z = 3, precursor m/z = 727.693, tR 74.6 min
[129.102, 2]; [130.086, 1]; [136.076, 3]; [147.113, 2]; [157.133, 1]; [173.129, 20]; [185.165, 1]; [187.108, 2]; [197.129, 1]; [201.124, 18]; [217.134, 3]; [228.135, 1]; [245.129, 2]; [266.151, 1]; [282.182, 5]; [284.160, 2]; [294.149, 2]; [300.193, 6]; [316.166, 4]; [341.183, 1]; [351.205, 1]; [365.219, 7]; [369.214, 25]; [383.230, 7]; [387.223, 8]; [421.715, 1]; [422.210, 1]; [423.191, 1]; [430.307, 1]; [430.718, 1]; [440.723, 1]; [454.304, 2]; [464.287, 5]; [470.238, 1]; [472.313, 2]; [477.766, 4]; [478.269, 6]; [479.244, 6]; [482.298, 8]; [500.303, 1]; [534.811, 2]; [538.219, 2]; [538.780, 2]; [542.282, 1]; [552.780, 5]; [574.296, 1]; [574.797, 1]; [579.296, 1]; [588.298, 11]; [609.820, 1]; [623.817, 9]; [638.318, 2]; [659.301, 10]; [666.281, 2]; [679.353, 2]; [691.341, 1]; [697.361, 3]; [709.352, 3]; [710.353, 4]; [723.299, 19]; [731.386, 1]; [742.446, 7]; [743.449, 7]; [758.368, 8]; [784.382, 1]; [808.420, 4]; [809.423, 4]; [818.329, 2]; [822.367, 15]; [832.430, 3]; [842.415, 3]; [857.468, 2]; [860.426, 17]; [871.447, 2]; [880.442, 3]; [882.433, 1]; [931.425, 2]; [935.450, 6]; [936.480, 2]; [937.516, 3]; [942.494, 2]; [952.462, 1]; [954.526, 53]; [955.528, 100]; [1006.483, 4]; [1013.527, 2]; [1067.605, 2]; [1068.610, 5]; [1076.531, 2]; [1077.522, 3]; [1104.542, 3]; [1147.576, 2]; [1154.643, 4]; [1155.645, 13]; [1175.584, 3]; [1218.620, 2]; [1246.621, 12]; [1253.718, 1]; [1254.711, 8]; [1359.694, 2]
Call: ESQRPVYPFAAIVGQDEM[Oxidation]K
P(correct): 99%
Other possibilities: n/a
PTMs: oxidation on M18 | Chemical formula: C96H149N25O31S | Share of listed intensity explained: 30% | Species: Pisum sativum | Neutral mass: 2180.057 Da | Order taken from the database: E1-V6
Peak assignments: 147.113 = y1, 294.149 = y2, 423.191 = y3, 538.219 = y4, 666.281 = y5, 723.299 = y6, 822.367 = y7, 935.450 = y8, 1006.483 = y9, 1077.522 = y10, 697.361 = b6, 860.426 = b7, 430.718 = b7 2+, 479.244 = b8 2+, 1104.542 = b9, 552.780 = b9 2+, 1175.584 = b10, 588.298 = b10 2+, 1246.621 = b11, 623.817 = b11 2+, 1359.694 = b12, 129.102 = y1-H2O, 130.086 = y1-NH3, 659.301 = y6-CH4SO, 758.368 = y7-CH4SO, 942.494 = y9-CH4SO, 1013.527 = y10-CH4SO, 679.353 = b6-H2O, 842.415 = b7-H2O, 421.715 = b7-H2O 2+, 422.210 = b7-NH3 2+, 470.238 = b8-H2O 2+, 579.296 = b10-H2O 2+, 832.430 = a7, 316.166 = PFA internal, 136.076 = Y immonium

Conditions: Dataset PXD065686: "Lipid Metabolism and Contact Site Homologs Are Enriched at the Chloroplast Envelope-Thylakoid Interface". Sample origin: Lathyrus oleraceus. Conditions of this sample: material: chloroplast membrane fraction; extract: sucrose gradient membrane fraction, in-gel tryptic digest. Enzymatic digestion was performed using trypsin. Recorded on Orbitrap Eclipse.